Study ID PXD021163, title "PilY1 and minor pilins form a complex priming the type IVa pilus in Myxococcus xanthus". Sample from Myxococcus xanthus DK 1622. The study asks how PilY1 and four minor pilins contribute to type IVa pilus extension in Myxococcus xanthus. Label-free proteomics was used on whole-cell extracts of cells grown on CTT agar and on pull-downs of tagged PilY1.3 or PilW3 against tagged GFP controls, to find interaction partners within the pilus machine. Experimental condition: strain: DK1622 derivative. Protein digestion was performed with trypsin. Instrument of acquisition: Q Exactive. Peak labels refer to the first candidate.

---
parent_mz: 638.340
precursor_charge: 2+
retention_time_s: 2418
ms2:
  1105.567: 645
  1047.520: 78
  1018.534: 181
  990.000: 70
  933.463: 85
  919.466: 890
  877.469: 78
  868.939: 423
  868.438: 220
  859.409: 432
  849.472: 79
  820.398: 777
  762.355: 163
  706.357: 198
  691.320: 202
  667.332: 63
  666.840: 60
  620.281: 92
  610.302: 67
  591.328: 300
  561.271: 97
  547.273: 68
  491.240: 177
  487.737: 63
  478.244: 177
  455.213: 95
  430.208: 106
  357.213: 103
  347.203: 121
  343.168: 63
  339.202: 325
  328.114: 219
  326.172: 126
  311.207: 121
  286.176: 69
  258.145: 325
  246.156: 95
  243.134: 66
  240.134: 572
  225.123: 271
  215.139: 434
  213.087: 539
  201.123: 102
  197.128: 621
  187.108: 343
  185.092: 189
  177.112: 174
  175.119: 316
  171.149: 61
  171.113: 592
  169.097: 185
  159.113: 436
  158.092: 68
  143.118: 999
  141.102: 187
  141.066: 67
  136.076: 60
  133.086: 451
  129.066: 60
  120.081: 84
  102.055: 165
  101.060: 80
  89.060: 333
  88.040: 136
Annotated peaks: y1 +R at 175.119 | y2 +A at 246.156 | y3 +T at 347.203 | y4 +M at 478.244 | y5 +L at 591.328 | y6 +D at 706.357 | y7 +N at 820.398 | y8 +V at 919.466 | y9 +V at 1018.534 | y10 +S at 1105.567 | b2 +AV at 171.113 | b3 +S at 258.145 | b4 +V at 357.213 | y1-NH3 at 158.092 | b3-H2O at 240.134 | b4-H2O at 339.202 | a2 at 143.118 | internal VS-CO at 159.113 | internal VS-H2O at 169.097 | internal VS at 187.108 | internal VSV at 286.176 | imm D at 88.040
Putative peptide: AVSVVNDLMTAR - 99%
Mods: none
Formula: C53H94N16O18S
Share of listed intensity explained: 52%
Bonds covered: 10 of 11
From protein: Terpene synthase (MXAN_6247, Q1CYZ7)
Position in protein: 651-662
Organism: Myxococcus xanthus
Order not shown by the fragments: A1-V2
Likely also present: ELDPDIEPHERFPIPAAEMNAR, 4+, precursor 637.56. Ions: b2 at 243.134 | b4 at 455.213 | y4 at 491.240 | y5 at 620.281 | y6 at 691.320 | y7 at 762.355 | y8 at 859.409